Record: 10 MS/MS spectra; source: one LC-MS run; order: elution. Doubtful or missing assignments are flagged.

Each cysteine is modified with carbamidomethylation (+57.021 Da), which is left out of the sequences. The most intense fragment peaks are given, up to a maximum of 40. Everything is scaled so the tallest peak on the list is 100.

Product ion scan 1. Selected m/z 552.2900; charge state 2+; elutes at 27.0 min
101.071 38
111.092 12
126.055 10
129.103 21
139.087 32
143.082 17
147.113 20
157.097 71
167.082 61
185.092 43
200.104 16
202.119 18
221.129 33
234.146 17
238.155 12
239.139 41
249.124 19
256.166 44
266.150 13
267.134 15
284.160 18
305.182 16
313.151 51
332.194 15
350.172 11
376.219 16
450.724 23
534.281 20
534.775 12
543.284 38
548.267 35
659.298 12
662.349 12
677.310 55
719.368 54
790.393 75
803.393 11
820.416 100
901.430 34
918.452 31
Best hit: (ac)-QLTGNTAAASK
Est. probability: 0.45
Precursor neutral mass: 1102.565 Da
Peak labels: 147.113 -> y1, 234.146 -> y2, 305.182 -> y3, 376.219 -> y4, 662.349 -> y7, 719.368 -> y8, 820.416 -> y9, 284.160 -> b2, 129.103 -> y1-H2O, 803.393 -> y9-NH3, 266.150 -> b2-H2O, 267.134 -> b2-NH3, 143.082 -> a1, 256.166 -> a2, 543.284 -> precursor-H2O²⁺, 101.071 -> imm Q

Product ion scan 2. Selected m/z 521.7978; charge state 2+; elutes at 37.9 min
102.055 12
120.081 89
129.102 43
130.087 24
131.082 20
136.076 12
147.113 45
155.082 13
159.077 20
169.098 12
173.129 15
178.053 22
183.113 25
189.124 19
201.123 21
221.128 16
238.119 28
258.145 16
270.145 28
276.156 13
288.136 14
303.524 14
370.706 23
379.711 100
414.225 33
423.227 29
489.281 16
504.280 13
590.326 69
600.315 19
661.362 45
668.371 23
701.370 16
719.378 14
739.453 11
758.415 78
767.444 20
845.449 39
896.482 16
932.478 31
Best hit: (ac)-RVLDAAVEK
Est. probability: 0.25
Precursor neutral mass: 1041.581 Da
Peak labels: 147.113 -> y1, 276.156 -> y2, 668.371 -> b6, 767.444 -> b7, 896.482 -> b8, 129.102 -> y1-H2O, 130.087 -> y1-NH3, 258.145 -> y2-H2O, 414.225 -> y8-NH3²⁺, 102.055 -> imm E

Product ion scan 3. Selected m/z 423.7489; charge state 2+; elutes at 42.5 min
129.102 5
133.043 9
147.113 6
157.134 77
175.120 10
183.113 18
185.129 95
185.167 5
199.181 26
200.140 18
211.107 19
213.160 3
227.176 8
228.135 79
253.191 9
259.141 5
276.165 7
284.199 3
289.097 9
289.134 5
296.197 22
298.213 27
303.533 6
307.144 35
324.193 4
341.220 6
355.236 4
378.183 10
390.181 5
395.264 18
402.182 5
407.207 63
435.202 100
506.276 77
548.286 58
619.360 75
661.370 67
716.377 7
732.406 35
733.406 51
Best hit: LALIGACK isolated at M+1
Est. probability: 0.99
Chemical formula: C37H68N10O10S | Precursor neutral mass: 845.483 Da (M+1 peak) | Order not fixed by the main ion series: none
Peak labels: 147.113 -> y1, 307.144 -> y2, 378.183 -> y3, 435.202 -> y4, 548.286 -> y5, 661.370 -> y6, 732.406 -> y7, 185.129 -> b2, 298.213 -> b3, 129.102 -> y1-H2O, 289.134 -> y2-H2O, 157.134 -> a2, 199.181 -> internal-LI-CO, 227.176 -> internal-LI, 284.199 -> internal-LIG, 289.097 -> internal-GAC, 355.236 -> internal-ALIG, 402.182 -> internal-IGAC, 133.043 -> imm C(cam), 733.406 -> y7 isotope

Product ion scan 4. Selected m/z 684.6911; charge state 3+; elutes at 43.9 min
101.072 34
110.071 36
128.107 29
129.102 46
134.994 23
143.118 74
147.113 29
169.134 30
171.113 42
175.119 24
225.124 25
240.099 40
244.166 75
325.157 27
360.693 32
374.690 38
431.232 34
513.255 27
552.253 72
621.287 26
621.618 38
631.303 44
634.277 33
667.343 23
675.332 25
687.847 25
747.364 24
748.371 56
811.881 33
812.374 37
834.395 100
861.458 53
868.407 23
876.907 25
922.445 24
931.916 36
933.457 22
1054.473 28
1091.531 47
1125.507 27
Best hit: HQTGQPVLVGTVSIENSER isolated at M+1
Est. probability: 0.99
Chemical formula: C86H143N27O31 | Precursor neutral mass: 2051.051 Da (M+1 peak) | Order not fixed by the main ion series: H1-Q5, G10-T11, E15-E18
Peak labels: 175.119 -> y1, 634.277 -> y5, 747.364 -> y6, 834.395 -> y7, 933.457 -> y8, 1091.531 -> y10, 552.253 -> b5, 325.157 -> b6²⁺, 748.371 -> b7, 374.690 -> b7²⁺, 861.458 -> b8, 431.232 -> b8²⁺, 101.072 -> imm Q, 110.071 -> imm H

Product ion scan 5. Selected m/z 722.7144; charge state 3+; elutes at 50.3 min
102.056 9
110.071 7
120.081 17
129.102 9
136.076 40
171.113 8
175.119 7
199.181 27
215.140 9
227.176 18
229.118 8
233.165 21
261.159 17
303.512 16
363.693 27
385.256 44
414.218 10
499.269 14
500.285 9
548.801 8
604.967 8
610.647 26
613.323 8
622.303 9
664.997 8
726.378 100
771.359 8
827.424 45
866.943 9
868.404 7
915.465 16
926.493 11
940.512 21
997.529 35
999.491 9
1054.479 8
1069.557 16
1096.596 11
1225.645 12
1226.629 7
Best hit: LLAGDKNDVAVELTPEDPIR isolated at M+1
Est. probability: 0.90
Chemical formula: C94H157N25O33 | Precursor neutral mass: 2165.121 Da (M+1 peak) | Order not fixed by the main ion series: A3-D8, L13-T14, P15-E16, P18-I19
Peak labels: 175.119 -> y1, 385.256 -> y3, 500.285 -> y4, 726.378 -> y6, 363.693 -> y6²⁺, 940.512 -> y8, 1069.557 -> y9, 227.176 -> b2, 827.424 -> b8, 414.218 -> b8²⁺, 926.493 -> b9, 997.529 -> b10, 499.269 -> b10²⁺, 1096.596 -> b11, 548.801 -> b11²⁺, 1225.645 -> b12, 613.323 -> b12²⁺, 199.181 -> a2, 171.113 -> internal-VA, 215.140 -> internal-LT, 229.118 -> internal-VE, 102.056 -> imm E

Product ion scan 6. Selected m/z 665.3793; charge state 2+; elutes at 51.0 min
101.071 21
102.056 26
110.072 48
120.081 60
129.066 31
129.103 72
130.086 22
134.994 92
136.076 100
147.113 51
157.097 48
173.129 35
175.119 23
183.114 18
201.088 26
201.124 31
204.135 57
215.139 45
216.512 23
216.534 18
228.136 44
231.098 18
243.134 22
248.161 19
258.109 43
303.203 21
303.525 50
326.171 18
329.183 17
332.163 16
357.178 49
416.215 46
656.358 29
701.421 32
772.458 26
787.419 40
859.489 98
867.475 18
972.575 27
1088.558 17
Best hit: VGAEISAGDILVGK isolated at M+1
Est. probability: 0.99
Chemical formula: C58H101N15O20 | Precursor neutral mass: 1328.744 Da (M+1 peak) | Order not fixed by the main ion series: V1-G2, G8-L11
Peak labels: 147.113 -> y1, 204.135 -> y2, 303.203 -> y3, 701.421 -> y7, 772.458 -> y8, 859.489 -> y9, 972.575 -> y10, 157.097 -> b2, 228.136 -> b3, 357.178 -> b4, 130.086 -> y1-NH3, 129.103 -> a2, 329.183 -> a4, 656.358 -> precursor-NH3²⁺, 258.109 -> internal-GAE, 102.056 -> imm E

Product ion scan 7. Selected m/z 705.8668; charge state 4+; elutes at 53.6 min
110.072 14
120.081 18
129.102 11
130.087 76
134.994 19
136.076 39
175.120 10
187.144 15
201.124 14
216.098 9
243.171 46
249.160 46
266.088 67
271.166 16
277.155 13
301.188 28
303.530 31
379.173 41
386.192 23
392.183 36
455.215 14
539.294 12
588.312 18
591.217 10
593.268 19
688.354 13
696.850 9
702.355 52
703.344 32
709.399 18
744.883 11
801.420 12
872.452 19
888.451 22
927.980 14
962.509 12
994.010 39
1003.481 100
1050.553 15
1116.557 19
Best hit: LYDLNTIDQGVVHVM(ox)GPELGLTHPGK isolated at M+1
Est. probability: 0.85
Chemical formula: C125H199N33O39S | Precursor neutral mass: 2819.438 Da (M+1 peak) | Order not fixed by the main ion series: L1-Y2, L4-T6, D8-V12, H13-L19, G20-L21, T22-H23, P24-K26
Peak labels: 301.188 -> y3, 539.294 -> y5, 709.399 -> y7, 744.883 -> y14²⁺, 994.010 -> y19²⁺, 1050.553 -> y20²⁺, 277.155 -> b2, 392.183 -> b3, 129.102 -> y1-H2O, 130.087 -> y1-NH3, 927.980 -> y18-NH3²⁺, 702.355 -> b6-H2O, 249.160 -> a2, 216.098 -> internal-NT, 110.072 -> imm H, 136.076 -> imm Y

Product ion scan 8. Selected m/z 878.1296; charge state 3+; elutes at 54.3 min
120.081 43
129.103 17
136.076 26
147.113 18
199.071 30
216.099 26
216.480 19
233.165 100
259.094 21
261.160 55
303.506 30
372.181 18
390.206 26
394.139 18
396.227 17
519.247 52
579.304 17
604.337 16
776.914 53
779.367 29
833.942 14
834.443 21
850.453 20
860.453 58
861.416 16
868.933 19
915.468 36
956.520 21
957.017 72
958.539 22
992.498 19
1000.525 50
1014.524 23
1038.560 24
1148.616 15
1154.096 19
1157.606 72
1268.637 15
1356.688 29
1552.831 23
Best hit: FIEEIGIYNPVAQPAEVKIDEEK isolated at M+1
Est. probability: 0.90
Chemical formula: C120H187N27O39 | Precursor neutral mass: 2631.367 Da (M+1 peak) | Order not fixed by the main ion series: F1-I2, G6-I7, P10-V11, A12-Q13, P14-E22
Peak labels: 147.113 -> y1, 1157.606 -> y10, 579.304 -> y10²⁺, 1356.688 -> y12, 1552.831 -> y14, 776.914 -> y14²⁺, 833.942 -> y15²⁺, 915.468 -> y16²⁺, 1000.525 -> y18²⁺, 261.160 -> b2, 390.206 -> b3, 519.247 -> b4, 129.103 -> y1-H2O, 1268.637 -> y11-NH3, 233.165 -> a2, 259.094 -> internal-EE, 396.227 -> internal-PVAQ, 120.081 -> imm F, 136.076 -> imm Y, 834.443 -> y15²⁺ isotope

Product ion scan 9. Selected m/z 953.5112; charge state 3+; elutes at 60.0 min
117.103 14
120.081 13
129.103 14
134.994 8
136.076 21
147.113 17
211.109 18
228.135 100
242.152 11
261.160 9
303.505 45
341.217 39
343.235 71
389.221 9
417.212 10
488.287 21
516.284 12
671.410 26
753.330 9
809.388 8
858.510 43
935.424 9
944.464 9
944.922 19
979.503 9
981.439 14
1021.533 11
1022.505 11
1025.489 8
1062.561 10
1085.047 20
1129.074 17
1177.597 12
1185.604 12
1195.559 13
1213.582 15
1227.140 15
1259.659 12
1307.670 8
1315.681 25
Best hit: VQLFLSQPLHVAEAFN(deam)GM(ox)PGVYVPVK isolated at M+1
Est. probability: 0.90
Chemical formula: C134H205N31O36S | Precursor neutral mass: 2857.512 Da (M+1 peak) | Order not fixed by the main ion series: V1-Q2, S6-Q7, P8-F15, G17-M18, P19-V23, P24-V25
Peak labels: 147.113 -> y1, 343.235 -> y3, 858.510 -> y8, 1062.561 -> y10, 1177.597 -> y11, 1021.533 -> y19²⁺, 1129.074 -> y21²⁺, 1185.604 -> y22²⁺, 1315.681 -> y24²⁺, 228.135 -> b2, 341.217 -> b3, 488.287 -> b4, 129.103 -> y1-H2O, 211.109 -> b2-NH3, 242.152 -> internal-QL, 261.160 -> internal-LF, 389.221 -> internal-QLF, 417.212 -> internal-PGVY, 516.284 -> internal-PGVYV, 120.081 -> imm F, 136.076 -> imm Y

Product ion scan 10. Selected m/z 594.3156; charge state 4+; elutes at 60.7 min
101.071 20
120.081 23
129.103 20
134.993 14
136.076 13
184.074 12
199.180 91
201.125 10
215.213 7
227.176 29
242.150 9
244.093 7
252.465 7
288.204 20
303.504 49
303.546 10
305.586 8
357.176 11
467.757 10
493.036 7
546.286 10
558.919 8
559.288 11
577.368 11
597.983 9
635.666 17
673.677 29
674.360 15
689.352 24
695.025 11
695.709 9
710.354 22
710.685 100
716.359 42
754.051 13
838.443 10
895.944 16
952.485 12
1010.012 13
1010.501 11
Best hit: LLQDIDLDRELDM(ox)LKEELR isolated at M+1
Est. probability: 0.99
Chemical formula: C101H173N27O36S | Precursor neutral mass: 2373.233 Da (M+1 peak) | Order not fixed by the main ion series: L7-D12, M13-K15, L18-R19
Peak labels: 288.204 -> y2, 546.286 -> y4, 467.757 -> y7²⁺, 838.443 -> y13²⁺, 559.288 -> y13³⁺, 895.944 -> y14²⁺, 952.485 -> y15²⁺, 1010.012 -> y16²⁺, 673.677 -> y16³⁺, 716.359 -> y17³⁺, 754.051 -> y18³⁺, 227.176 -> b2, 199.180 -> a2, 357.176 -> internal-LQD, 101.071 -> imm Q

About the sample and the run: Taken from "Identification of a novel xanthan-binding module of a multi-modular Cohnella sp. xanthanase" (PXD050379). The biological source of the sample is Cohnella sp. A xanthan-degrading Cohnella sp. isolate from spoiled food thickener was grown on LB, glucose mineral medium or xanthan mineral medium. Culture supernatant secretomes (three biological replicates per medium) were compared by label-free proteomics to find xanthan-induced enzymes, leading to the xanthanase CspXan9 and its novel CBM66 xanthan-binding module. enzyme=trypsin. MS/MS on Q Exactive HF, fragmentation by HCD.